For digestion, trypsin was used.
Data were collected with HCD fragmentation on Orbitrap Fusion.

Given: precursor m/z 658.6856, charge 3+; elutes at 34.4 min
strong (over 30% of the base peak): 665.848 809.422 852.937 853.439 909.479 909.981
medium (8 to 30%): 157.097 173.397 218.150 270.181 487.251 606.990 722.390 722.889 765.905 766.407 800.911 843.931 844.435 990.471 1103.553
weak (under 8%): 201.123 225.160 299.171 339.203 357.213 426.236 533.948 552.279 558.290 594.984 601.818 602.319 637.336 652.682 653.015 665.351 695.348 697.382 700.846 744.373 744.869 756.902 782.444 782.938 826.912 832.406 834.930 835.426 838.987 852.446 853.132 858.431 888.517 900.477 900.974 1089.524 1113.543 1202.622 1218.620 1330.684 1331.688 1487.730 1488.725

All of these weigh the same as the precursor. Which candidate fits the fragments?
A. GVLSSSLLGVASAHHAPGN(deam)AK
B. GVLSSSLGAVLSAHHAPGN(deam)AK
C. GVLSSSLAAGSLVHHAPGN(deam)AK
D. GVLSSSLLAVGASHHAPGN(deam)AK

Pick B, GVLSSSLGAVLSAHHAPGN(deam)AK. How many b and y ions does each candidate match? 16 for A, 21 for B, 15 for C and 16 for D.

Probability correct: 95%
Marked peaks: y2 = 218.15, y5 = 487.25, y6 = 558.29, y7 = 695.35, y8 = 832.41, y10 = 990.47, y11 = 1103.55, y11(2+) = 552.28, y12 = 1202.62, y12(2+) = 601.82, y13(2+) = 637.34, y14 = 1330.68, y14(2+) = 665.85, y15(2+) = 722.39, y16(2+) = 765.91, y17(2+) = 809.42, y18(2+) = 852.94, y19(2+) = 909.48, b2 = 157.10, b3 = 270.18, b4 = 357.21, y2-17 = 201.12, y16-18(2+) = 756.90, y17-17(2+) = 800.91, y18-18(2+) = 843.93, y19-18(2+) = 900.48, y19-17(2+) = 900.97, b4-18 = 339.20, b5-18 = 426.24, prec-18(3+) = 652.68, prec-17(3+) = 653.02, y12(2+) iso1 = 602.32, y15(2+) iso1 = 722.89, y16(2+) iso1 = 766.41, y18-18(2+) iso1 = 844.44, y18(2+) iso1 = 853.44, y19(2+) iso1 = 909.98